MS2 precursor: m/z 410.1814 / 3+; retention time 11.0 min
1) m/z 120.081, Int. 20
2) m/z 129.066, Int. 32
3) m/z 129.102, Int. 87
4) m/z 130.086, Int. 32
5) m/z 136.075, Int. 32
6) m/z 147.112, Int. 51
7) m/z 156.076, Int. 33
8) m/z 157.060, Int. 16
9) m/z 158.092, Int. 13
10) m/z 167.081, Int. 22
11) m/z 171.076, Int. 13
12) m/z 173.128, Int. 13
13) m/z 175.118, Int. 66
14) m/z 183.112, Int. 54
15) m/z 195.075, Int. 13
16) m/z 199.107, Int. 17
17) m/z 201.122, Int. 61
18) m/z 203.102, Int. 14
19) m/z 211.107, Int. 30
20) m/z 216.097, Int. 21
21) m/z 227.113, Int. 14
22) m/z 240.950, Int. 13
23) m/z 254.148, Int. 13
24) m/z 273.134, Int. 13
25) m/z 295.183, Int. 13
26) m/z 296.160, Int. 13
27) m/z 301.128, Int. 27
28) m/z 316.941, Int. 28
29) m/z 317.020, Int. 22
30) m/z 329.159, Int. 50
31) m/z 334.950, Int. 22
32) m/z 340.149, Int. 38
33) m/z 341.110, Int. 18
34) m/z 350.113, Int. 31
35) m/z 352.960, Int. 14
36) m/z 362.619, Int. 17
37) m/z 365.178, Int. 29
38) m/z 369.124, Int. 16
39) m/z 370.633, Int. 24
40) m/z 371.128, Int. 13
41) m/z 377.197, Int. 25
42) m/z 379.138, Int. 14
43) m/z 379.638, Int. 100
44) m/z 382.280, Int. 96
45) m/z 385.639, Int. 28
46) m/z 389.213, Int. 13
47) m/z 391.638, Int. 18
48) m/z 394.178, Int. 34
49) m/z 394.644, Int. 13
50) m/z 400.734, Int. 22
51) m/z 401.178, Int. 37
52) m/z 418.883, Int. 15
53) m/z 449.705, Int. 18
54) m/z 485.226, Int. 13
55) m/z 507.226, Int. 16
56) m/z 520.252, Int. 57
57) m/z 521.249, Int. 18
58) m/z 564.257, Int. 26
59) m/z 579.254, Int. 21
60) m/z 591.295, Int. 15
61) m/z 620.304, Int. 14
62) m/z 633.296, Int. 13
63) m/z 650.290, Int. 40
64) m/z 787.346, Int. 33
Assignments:
158.09 y1-NH3
175.12 y1
216.10 b2
377.20 y3
394.18 y7++
507.23 y9++
564.26 y10++
579.25 b5
650.29 b6
787.35 y7
Call: TNPEHASDAMR (very high)
Mods: none; Chemical formula: C48H77N17O19S; Intensity explained: 17%; Taxon: Mus musculus; Cleavage: one end was not made by the enzyme; Order taken from the database: P3-E4, S7-D8, A9-M10

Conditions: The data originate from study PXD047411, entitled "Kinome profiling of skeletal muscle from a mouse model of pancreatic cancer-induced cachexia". Biological source: Mus musculus. Sample details: strain: C57BL/6J; material: quadriceps muscle; extract: multiplexed kinase inhibitor bead enrichment. Proteolytic enzyme: trypsin. How were the spectra acquired? On Q Exactive HF, using HCD.